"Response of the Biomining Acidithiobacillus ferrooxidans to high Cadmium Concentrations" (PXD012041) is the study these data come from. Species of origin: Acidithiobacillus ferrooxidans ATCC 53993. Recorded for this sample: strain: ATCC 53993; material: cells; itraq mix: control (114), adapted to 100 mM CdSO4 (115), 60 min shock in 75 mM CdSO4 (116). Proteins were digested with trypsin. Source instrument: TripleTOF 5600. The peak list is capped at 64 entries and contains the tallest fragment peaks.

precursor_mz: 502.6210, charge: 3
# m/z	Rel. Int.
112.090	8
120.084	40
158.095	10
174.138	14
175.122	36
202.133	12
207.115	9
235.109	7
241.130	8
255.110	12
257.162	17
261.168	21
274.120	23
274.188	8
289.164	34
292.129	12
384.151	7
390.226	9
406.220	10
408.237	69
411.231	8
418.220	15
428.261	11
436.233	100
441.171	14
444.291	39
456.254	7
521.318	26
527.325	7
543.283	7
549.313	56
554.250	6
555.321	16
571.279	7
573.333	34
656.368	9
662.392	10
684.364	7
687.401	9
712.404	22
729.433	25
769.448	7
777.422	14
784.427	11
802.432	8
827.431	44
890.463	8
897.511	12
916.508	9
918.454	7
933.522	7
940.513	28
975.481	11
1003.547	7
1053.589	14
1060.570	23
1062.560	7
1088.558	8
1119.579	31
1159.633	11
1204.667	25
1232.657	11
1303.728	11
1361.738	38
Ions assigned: {"175.122": "y1 +R", "274.188": "y2 +V", "444.291": "y4 +GI", "573.333": "y5 +E", "729.433": "y6 +R", "202.133": "b1 +(+144.10)-G", "289.164": "b2 +S", "436.233": "b3 +F", "549.313": "b4 +L", "662.392": "b5 +I", "777.422": "b6 +D", "933.522": "b7 +R", "1062.560": "b8 +E", "1119.579": "b9 +G", "1232.657": "b10 +I", "158.095": "y1-NH3", "257.162": "y2-NH3", "555.321": "y5-H2O", "712.404": "y6-NH3", "827.431": "y7-NH3", "940.513": "y8-NH3", "1053.589": "y9-NH3", "418.220": "b3-H2O", "916.508": "b7-NH3", "174.138": "a1", "261.168": "a2", "408.237": "a3", "521.318": "a4", "1204.667": "a10", "235.109": "internal SF", "456.254": "internal REGI", "120.084": "imm(F)"}
ID: (+144.10)-GSFLIDREGIVR (confidence 99%)
Calculated monoisotopic mass: 1504.8484 Da; Error: -4.8 ppm; Intensity explained: 70%; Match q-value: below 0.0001; Taxon: Acidithiobacillus ferrooxidans; Measured neutral mass: 1504.841 Da